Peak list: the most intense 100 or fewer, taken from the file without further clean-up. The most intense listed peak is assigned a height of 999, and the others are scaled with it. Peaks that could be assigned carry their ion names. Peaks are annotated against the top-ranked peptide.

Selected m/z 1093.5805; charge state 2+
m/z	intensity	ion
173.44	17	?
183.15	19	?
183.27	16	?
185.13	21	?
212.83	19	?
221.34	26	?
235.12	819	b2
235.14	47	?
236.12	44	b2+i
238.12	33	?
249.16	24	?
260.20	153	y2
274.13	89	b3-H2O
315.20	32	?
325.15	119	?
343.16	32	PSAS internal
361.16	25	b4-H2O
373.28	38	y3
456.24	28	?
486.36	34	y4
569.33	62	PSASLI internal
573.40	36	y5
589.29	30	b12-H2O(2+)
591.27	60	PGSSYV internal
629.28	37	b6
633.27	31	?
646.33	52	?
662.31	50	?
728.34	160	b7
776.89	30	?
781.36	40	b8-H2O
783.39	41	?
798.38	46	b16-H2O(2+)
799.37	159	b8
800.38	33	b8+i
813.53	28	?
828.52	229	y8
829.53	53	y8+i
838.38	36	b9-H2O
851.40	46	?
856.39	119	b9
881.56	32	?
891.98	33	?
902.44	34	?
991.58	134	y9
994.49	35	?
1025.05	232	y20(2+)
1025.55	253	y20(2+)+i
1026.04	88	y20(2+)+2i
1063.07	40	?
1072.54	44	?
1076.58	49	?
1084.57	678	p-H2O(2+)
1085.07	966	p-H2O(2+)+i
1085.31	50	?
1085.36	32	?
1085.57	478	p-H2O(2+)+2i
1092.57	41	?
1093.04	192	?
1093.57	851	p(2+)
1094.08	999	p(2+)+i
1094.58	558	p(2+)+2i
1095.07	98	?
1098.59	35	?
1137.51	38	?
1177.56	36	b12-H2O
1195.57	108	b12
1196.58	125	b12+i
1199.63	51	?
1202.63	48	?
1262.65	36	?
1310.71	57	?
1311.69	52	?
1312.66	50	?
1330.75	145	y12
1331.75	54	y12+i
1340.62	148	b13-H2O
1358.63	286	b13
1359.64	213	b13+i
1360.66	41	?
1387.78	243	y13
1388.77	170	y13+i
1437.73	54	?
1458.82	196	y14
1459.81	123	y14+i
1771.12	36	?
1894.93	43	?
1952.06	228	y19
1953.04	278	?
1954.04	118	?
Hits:
1) HPGSSYVAGPLEYPSASLILK (prob. 99%)
Formula: C101H156N24O30; Calculated monoisotopic mass: 2185.1419 Da; Precursor error: +2.1 ppm; Intensity explained: 81%; Taxon: Homo sapiens

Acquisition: Taxonomy: Homo sapiens. Conditions of this sample: strain: LoVo. Protease: trypsin. Fragmentation by HCD.